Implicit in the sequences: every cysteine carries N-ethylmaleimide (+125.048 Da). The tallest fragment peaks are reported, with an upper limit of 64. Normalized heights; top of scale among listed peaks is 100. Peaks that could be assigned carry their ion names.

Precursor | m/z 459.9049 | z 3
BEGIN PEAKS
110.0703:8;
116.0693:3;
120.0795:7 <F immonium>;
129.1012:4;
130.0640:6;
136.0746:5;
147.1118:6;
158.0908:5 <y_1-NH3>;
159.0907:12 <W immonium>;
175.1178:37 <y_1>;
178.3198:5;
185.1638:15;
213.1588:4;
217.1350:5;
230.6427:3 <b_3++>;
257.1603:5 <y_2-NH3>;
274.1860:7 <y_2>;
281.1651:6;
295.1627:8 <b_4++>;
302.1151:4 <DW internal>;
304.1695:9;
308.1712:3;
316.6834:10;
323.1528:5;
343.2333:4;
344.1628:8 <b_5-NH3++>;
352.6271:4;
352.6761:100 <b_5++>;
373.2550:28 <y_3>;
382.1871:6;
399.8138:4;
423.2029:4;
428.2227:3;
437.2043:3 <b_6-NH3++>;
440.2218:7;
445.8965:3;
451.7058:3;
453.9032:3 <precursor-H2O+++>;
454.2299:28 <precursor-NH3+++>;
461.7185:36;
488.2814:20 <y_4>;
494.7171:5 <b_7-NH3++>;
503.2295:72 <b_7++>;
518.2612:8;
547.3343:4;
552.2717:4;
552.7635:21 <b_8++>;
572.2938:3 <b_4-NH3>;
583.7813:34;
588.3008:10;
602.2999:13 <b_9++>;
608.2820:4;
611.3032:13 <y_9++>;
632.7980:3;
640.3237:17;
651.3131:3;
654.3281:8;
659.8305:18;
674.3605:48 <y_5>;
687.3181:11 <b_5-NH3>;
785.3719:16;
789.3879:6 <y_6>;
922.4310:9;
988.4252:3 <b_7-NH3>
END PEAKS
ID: RFREDWDVVR
Confidence in the match: confident, 99%
Mods: none
Elemental formula: C61H92N20O17
Mass error: -1.5 ppm
Matched intensity: 61%
Protein match: SET domain-containing protein (FGENESH: predicted gene_7.108, A0A0K3CGZ3)
Residues: 210-219
Species: Rhodotorula toruloides
Residues the ladder does not order: F2-R3

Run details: Species listed for the study: Yarrowia lipolytica and Rhodotorula toruloides. Conditions of this sample: strain: IFO0880; material: cells; method: label-free data-dependent acquisition, Orbitrap Fusion Lumos. Protease for the digest: trypsin. Fragmentation was done with HCD.